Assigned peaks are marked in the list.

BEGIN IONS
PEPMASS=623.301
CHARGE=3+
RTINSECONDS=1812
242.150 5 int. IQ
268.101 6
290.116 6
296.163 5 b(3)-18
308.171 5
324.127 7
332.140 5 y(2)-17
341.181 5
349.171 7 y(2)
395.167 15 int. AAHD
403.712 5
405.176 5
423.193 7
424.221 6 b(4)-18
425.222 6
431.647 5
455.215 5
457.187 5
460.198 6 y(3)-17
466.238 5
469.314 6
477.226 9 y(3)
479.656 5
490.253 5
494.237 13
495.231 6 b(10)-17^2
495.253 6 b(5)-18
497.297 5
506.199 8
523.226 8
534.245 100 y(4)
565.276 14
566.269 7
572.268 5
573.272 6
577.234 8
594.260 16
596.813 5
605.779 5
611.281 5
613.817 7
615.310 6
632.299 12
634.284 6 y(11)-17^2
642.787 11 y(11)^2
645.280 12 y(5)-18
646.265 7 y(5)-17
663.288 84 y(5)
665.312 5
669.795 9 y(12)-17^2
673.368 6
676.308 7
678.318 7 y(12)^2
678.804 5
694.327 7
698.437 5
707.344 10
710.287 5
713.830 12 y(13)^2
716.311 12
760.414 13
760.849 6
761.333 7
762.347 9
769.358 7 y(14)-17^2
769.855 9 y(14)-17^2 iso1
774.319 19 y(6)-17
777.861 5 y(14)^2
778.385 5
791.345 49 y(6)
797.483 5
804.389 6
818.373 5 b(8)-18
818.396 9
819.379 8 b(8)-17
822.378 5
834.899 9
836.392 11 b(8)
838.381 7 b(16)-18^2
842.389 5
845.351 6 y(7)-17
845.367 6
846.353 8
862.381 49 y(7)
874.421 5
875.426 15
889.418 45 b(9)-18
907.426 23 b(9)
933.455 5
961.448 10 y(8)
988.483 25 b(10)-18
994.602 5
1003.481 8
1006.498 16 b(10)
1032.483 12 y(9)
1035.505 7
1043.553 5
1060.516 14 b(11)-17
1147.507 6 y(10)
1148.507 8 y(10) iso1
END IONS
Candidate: EAIQAAHDAVAQEGQC[Propionamide]R
P(correct): 99%
Other candidates: n/a
Molecular formula: C75H122N26O28S; Theoretical neutral mass: 1866.8643 Da; Share of listed intensity explained: 61%; Bonds covered: 13 of 16; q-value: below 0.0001; Protein: Ubiquitin carboxyl-terminal hydrolase isozyme L1 (UCHL1, P09936); Position in protein: 137-153; Organism: Homo sapiens; Precursor neutral mass: 1866.881 Da; Termini: one end was not made by the enzyme

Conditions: The sample was prepared from Homo sapiens. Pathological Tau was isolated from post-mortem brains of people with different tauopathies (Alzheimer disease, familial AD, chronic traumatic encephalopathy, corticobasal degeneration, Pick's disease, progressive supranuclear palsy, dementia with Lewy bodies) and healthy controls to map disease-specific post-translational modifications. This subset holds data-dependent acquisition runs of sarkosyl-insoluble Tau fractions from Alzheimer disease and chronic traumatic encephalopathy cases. The sample: material: cerebral cortex; clinical group: Alzheimer disease; extract: sarkosyl-insoluble fraction. The peptides result from digestion with trypsin. Spectra were acquired on timsTOF Pro.